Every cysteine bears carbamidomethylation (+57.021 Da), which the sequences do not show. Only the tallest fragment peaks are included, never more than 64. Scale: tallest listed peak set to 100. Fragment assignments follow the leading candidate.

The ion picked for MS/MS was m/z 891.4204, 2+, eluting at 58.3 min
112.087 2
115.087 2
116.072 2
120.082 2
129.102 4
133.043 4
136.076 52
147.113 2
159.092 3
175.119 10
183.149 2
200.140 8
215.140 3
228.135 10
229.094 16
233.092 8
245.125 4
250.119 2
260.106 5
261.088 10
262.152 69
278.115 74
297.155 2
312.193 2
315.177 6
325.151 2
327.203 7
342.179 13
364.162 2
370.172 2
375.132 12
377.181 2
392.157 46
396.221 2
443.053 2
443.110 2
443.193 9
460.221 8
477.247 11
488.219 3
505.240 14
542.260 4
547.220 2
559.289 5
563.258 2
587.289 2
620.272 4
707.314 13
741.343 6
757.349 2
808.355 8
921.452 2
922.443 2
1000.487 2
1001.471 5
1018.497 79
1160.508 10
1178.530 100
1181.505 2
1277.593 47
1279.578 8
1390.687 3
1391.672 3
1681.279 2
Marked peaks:
175.12  y1 +R
262.15  y2 +S
377.18  y3 +D
563.26  y4 +W
620.27  y5 +G
707.31  y6 +S
808.36  y7 +T
921.45  y8 +L
1018.50  y9 +P
1178.53  y10 +C
1277.59  y11 +V
1390.69  y12 +L
278.12  b2 +YN
392.16  b3 +N
505.24  b4 +L
245.13  y2-NH3
1000.49  y9-H2O
1001.47  y9-NH3
1160.51  y10-H2O
260.11  b2-H2O
261.09  b2-NH3
375.13  b3-NH3
488.22  b4-NH3
587.29  b5-NH3
250.12  a2
364.16  a3
477.25  a4
200.14  int NL-CO
215.14  int LT
228.14  int NL
229.09  int NN
312.19  int PLT
327.20  int NLV
342.18  int NNL
112.09  immonium R-NH3
133.04  immonium C(cam)
136.08  immonium Y
159.09  immonium W
Top candidate: YNNLVCPLTSGWDSR
Estimated confidence: firm
Chemical formula: C77H116N22O25S
Calculated mass: 1780.8203 Da
Intensity explained: 88%
Backbone bonds with an ion: 13 of 14
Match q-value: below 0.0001
From protein: Asparagine synthetase domain-containing protein (FUT82_08570, A0A0B7GPN4)
Location: 225-239
Neutral mass: 1780.826 Da

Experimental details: Recorded for this sample: material: cell pellet. The digestion used trypsin. Instrument for these spectra: Q Exactive.